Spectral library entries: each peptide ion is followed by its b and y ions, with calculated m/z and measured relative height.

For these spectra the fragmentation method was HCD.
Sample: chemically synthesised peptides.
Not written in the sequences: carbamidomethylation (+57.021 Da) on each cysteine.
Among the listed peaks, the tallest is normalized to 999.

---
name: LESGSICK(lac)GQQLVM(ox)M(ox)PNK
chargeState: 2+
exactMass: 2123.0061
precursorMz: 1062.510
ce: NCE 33
mz_values: [358.208,1177.570,652.279,243.134,751.348,505.244,1377.687,864.432,589.289,992.490,474.219,502.740,261.156,147.113,587.304,330.166,897.931,1120.549]
intensity_values: [999,602,561,338,305,295,229,166,154,142,134,134,133,133,97,91,77,55]
ann: ["y3","y10","y5","b2","y6","y4","y11","y7","y10^2","y8","b5","b9^2","y2","y1","b6","b3","y15^2","y9"]

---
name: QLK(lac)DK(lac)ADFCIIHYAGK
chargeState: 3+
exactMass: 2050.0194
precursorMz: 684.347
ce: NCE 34
mz_values: [575.294,688.378,438.235,801.462,204.134,275.171,147.113,557.293,242.150,442.266,288.150,943.473,757.409,738.874,344.692,828.446,472.240,379.208,401.235]
intensity_values: [999,826,747,515,421,414,225,214,167,160,152,152,110,88,73,64,56,44,32]
ann: ["y5","y6","y4","y7","y2","y3","y1","b4","b2","b3","y5^2","b7","b5","b11^2","y6^2","b6","b7^2","b5^2","y7^2"]

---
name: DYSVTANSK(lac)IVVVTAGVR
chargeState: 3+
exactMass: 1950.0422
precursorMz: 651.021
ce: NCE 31
mz_values: [701.430,602.362,800.499,175.119,402.246,503.294,279.098,913.583,366.130,331.209,566.246,1200.731,1038.474,576.283,839.438,351.219,301.685,888.973,637.283,675.351,625.817,274.187,1151.558,465.198,838.358,1349.695,1250.626]
intensity_values: [999,996,676,537,517,493,339,313,252,231,101,83,72,62,57,54,45,36,36,34,33,32,32,30,14,5,5]
ann: ["y7","y6","y8","y1","y4","y5","b2","y9","b3","y3","b5","y11","b9","b10^2","b16^2","y7^2","y6^2","b17^2","b6","b12^2","b11^2","y2","b10","b4","b8","b12","b11"]

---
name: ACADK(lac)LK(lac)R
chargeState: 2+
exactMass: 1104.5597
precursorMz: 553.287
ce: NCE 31
mz_values: [874.499,803.462,175.119,688.435,375.235,488.319,437.753,517.769,344.721,232.075,309.631]
intensity_values: [999,468,329,235,233,210,27,20,19,3,3]
ann: ["y6","y5","y1","y4","y2","y3","y6^2","y7^2","y4^2","b2","b5^2"]

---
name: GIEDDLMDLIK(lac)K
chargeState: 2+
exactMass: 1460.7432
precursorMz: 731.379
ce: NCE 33
mz_values: [347.229,171.113,819.464,688.424,147.113,1291.645,1162.602,932.549,573.397,460.313,1047.575,530.209]
intensity_values: [999,517,494,443,432,370,354,289,263,257,172,108]
ann: ["y2","b2","y6","y5","y1","y10","y9","y7","y4","y3","y8","b5"]

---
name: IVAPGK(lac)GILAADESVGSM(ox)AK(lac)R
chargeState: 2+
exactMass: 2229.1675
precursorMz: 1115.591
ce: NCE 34
mz_values: [175.119,213.160,1422.689,973.996,1309.605,1167.531,737.361,1238.568,1052.504]
intensity_values: [999,700,615,450,427,420,335,324,297]
ann: ["y1","b2","y13","y18^2","y12","y10","y6","y11","y9"]

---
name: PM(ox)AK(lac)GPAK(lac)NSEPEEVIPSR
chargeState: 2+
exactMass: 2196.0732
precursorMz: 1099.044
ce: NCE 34
mz_values: [359.204,926.494,1681.839,245.095,1256.612,1624.818,516.249,316.133,472.288,1142.551,1142.569,1456.728,175.119,1055.519,1055.537,700.399,1952.992,571.356,741.360]
intensity_values: [999,936,705,659,491,487,297,291,266,262,262,231,206,188,188,151,129,116,115]
ann: ["y3","y8","y15","b2","y11","y14","b4","b3","y4","b10","y10","y12","y1","b9","y9","y6","y17","y5","b7"]